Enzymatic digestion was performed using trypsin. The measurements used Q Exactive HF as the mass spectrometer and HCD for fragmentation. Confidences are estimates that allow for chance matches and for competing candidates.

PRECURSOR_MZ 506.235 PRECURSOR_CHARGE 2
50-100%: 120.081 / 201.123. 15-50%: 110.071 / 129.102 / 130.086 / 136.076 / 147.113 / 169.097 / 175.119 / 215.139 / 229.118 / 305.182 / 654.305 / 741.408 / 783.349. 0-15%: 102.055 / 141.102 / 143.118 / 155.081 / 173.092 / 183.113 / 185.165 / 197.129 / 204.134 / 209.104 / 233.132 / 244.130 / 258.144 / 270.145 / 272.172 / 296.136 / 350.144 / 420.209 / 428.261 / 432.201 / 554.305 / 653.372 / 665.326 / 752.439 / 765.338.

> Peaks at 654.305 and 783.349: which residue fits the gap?
The interval measures 129.044 and matches glutamate (E), residue mass 129.043.

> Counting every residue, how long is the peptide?
The peptide is 9 residues long.

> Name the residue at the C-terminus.
Lysine [K].

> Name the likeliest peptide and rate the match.
DLEFSDTGK, very strong

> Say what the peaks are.
ion	m/z
imm E	102.055
imm F	120.081
y1-H2O	129.102
y1-NH3	130.086
y1	147.113
a2	201.123
y2	204.134
b2	229.118
y3	305.182
y4	420.209
y6	654.305
y7-H2O	765.338
y7	783.349

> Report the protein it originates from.
Sodium channel regulatory subunit beta-4 (SCN4B, Q8IWT1), residues 120 to 128.